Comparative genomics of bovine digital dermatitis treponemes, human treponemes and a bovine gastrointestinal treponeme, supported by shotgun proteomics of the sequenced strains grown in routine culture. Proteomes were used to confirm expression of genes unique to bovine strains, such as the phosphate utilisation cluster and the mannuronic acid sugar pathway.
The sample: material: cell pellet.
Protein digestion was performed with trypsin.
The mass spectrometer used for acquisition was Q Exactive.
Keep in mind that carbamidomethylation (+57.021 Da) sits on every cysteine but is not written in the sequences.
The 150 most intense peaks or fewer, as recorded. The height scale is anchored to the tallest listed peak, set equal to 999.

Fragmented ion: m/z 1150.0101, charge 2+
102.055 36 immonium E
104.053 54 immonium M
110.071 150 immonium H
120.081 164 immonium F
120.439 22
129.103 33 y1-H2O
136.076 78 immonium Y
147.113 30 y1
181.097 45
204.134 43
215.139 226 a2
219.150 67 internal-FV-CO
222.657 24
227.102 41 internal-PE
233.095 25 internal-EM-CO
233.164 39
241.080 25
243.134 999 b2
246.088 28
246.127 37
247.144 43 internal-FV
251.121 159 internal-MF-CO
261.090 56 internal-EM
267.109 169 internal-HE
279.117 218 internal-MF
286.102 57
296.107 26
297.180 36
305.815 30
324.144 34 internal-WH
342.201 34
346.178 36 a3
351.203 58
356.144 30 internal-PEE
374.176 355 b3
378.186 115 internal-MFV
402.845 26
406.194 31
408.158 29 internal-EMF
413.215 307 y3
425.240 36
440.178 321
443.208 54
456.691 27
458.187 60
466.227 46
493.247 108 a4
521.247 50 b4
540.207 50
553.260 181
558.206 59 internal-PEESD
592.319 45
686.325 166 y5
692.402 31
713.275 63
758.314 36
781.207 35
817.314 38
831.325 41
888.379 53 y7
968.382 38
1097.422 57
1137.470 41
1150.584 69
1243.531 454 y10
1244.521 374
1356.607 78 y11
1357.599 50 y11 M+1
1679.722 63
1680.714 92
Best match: LEMFVYCLPEESDSWHEK (0.99)
Modified residues: only the fixed ones
Bond coverage: 9 of 17
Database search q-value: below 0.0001
Neutral mass: 2298.006 Da
Order not fixed by the main ion series: L1-E2, V5-C7, P9-E11, S12-D13, S14-W15, H16-E17